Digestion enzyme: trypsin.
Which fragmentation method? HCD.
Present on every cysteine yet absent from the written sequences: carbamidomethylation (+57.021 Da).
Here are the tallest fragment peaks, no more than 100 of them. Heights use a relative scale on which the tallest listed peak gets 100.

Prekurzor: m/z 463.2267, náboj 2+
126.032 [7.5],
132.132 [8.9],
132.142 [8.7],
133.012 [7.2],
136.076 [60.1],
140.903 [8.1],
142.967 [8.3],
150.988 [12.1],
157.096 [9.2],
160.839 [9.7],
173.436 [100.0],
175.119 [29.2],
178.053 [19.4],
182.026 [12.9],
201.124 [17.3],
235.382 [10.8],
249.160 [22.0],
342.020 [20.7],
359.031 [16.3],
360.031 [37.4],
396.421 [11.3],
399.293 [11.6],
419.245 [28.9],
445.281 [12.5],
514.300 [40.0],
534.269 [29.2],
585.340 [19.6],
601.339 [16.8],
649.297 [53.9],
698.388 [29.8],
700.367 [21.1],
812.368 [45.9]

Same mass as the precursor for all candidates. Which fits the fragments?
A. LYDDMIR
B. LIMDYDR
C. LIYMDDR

Choice A, LYDDMIR. Matched ions (b and y): 5 for A, 2 for B and 2 for C.

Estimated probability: 0.99
Peak labels:
136.076: immonium Y
175.119: y1
249.160: a2
419.245: y3
534.269: y4
649.297: y5
812.368: y6